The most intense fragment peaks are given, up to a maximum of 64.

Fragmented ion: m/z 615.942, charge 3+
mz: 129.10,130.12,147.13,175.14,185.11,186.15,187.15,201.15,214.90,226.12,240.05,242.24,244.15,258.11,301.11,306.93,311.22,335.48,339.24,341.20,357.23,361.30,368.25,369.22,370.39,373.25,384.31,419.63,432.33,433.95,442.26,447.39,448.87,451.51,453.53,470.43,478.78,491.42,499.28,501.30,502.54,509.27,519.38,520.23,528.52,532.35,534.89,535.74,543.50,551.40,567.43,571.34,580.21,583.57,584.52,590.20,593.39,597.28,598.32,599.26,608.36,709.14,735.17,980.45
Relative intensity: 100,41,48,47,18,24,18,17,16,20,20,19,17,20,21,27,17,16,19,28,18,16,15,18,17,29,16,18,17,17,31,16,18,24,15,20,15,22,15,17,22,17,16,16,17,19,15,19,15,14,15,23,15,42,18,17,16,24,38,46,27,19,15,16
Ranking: no peptide assigned
Observed mass: 1844.804 Da

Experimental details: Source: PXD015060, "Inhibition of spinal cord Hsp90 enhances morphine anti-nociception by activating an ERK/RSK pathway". Source species: Mus musculus. Conditions of this sample: material: spinal cord lysate; extract: SDS-PAGE gel slice, in-gel trypsin digest. Mass spectrometer: Orbitrap Fusion Lumos. Fragments were measured at unit resolution, so match them within 0.5 m/z.